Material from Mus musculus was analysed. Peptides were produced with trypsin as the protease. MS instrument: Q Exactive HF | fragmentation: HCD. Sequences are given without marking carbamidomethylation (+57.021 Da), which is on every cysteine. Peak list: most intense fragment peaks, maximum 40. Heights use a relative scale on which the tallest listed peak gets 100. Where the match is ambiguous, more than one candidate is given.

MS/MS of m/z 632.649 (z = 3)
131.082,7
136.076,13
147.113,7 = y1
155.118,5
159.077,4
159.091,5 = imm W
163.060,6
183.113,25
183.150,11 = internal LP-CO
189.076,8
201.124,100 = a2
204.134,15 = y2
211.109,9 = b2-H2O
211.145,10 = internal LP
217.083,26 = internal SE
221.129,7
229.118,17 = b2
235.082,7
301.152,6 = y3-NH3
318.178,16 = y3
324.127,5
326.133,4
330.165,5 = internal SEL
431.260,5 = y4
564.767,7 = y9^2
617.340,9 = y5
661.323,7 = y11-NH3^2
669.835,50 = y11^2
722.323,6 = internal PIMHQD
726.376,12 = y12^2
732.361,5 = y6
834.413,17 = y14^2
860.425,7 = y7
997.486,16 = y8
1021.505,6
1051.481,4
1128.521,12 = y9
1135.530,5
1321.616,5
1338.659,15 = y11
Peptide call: (ac)-SVSELPIMHQDWLNGK (confidence 0.80)
Observed mass: 1894.925 Da